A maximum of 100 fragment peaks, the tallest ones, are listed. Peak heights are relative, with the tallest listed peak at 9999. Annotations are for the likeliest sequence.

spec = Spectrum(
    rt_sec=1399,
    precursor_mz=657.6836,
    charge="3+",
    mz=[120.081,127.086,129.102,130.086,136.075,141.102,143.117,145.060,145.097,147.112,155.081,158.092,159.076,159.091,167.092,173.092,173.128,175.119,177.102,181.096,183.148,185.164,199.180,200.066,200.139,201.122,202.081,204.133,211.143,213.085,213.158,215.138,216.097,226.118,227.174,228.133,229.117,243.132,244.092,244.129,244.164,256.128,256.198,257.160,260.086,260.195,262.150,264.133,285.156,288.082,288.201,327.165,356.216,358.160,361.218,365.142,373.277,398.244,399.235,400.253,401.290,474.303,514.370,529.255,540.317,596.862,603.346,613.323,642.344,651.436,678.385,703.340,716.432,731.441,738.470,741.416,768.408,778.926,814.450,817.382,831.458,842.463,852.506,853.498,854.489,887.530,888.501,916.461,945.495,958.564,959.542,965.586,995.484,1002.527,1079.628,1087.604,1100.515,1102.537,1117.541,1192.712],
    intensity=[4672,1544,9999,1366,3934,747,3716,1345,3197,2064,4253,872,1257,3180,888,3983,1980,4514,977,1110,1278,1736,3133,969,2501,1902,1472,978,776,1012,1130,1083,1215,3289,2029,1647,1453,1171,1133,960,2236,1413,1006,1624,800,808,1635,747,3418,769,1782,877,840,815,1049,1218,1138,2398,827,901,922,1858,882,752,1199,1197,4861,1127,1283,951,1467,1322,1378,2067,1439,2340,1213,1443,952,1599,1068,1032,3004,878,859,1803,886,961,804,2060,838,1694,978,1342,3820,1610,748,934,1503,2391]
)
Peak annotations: 175.119 [y1 +R]; 262.150 [y2 +S]; 361.218 [y3 +V]; 474.303 [y4 +L]; 603.346 [y5 +E]; 716.432 [y6 +I]; 831.458 [y7 +D]; 945.495 [y8 +N]; 1002.527 [y9 +G]; 1117.541 [y10 +D]; 529.255 [b4]; 642.344 [b5 +I]; 741.416 [b6 +V]; 854.489 [b7 +L]; 158.092 [y1-NH3]; 1100.515 [y10-NH3]; 256.128 [b4-H2O^2]; 129.102 [a1]; 356.216 [internal IEL]; 358.160 [internal DEI]
Interpretation: [+57.0215]-VKDEIVLDGNDIELVSR (30%); alternatively VKD[+57.0215]EIVLDGNDIELVSR (25%); alternatively VKDE[+57.0215]IVLDGNDIELVSR (20%)
Observed mass: 1970.029 Da

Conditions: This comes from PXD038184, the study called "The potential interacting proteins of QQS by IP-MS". Sample organism: Arabidopsis thaliana. Cleavage enzyme: trypsin. Mass spectrometer LTQ, fragmentation HCD.